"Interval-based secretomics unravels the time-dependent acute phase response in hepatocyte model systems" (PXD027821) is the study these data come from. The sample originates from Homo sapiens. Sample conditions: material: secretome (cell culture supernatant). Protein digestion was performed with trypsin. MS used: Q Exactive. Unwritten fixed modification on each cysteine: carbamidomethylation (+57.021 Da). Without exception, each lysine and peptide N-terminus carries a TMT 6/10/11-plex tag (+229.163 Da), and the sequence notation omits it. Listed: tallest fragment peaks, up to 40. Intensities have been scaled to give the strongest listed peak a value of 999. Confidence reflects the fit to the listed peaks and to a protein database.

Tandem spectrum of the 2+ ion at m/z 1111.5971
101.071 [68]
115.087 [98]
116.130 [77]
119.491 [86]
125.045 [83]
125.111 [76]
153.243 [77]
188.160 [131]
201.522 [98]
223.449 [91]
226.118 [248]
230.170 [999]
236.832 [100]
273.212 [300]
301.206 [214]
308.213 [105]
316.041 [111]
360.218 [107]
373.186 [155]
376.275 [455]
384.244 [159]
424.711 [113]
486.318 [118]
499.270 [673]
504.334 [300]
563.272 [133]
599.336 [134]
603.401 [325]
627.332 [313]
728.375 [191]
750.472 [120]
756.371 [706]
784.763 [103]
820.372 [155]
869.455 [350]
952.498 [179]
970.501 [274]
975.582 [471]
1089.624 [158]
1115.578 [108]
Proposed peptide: AM[Oxidation]DQEITVNPQFVQK - very strong
Modified residues: oxidation on M2
Elemental formula: C92[13C]8H162N22[15N]2O30S
Monoisotopic mass: 2221.1818 Da
Precursor error: -1.0 ppm
Backbone bonds with an ion: 9 of 14
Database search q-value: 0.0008
Source protein: COP9 signalosome complex subunit 3 (COPS3, Q9UNS2)
Protein positions: 392-406
Organism: Homo sapiens
Identified fragments: imm(Q) at 101.071, intact tag at 230.170, a1+ at 273.212, b1+ at 301.206, int(PQF) at 373.186, y1+ at 376.275, b2-CH4SO+ at 384.244, b3-CH4SO+ at 499.270, y2+ at 504.334, b3+ at 563.272, y3+ at 603.401, b4-CH4SO+ at 627.332, y4+ at 750.472, b5-CH4SO+ at 756.371, b5+ at 820.372, b6-CH4SO+ at 869.455, y14-H2O++ at 952.498, b7-CH4SO+ at 970.501, y6+ at 975.582, y7+ at 1089.624